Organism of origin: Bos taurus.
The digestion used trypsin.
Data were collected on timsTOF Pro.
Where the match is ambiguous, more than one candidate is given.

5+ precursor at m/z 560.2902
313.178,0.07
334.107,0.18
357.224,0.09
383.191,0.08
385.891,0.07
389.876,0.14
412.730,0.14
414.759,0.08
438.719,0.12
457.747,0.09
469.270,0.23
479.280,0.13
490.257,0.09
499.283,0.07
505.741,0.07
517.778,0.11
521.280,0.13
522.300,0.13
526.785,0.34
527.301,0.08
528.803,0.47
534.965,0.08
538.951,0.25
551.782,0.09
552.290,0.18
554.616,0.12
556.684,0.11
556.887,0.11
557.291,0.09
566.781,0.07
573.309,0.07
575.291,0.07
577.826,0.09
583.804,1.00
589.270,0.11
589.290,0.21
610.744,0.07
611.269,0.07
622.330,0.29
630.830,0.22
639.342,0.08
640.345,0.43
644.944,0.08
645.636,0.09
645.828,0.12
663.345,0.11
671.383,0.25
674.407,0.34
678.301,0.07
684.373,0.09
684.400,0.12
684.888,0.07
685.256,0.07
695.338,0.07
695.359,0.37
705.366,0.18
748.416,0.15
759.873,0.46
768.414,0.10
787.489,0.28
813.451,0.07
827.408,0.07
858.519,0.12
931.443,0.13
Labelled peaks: y6++ at 412.730; y7++ at 469.270; y7+++ at 313.178; y8++ at 526.785; y9++ at 583.804; y10++ at 640.345; b3 at 357.224; b7++ at 414.759; b8++ at 479.280; b10++ at 573.309; b11++ at 630.830; b12++ at 695.359; b13++ at 759.873; y8-H2O++ at 517.778; y9-NH3++ at 575.291; b9-NH3++ at 521.280; b11-NH3++ at 622.330; precursor-H2O^5 at 556.684; precursor-NH3^5 at 556.887
Proposed sequence: SIRPFKVETSDEEINDLHQRIDR 99%
Formula: C119H193N37O41
Theoretical neutral mass: 2796.4155 Da
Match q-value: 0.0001
Source protein: Epoxide hydrolase 1 (EPHX1, A0A3Q1M9R4)
Protein positions: 106-128
Taxon: Bos taurus
Observed mass: 2796.415 Da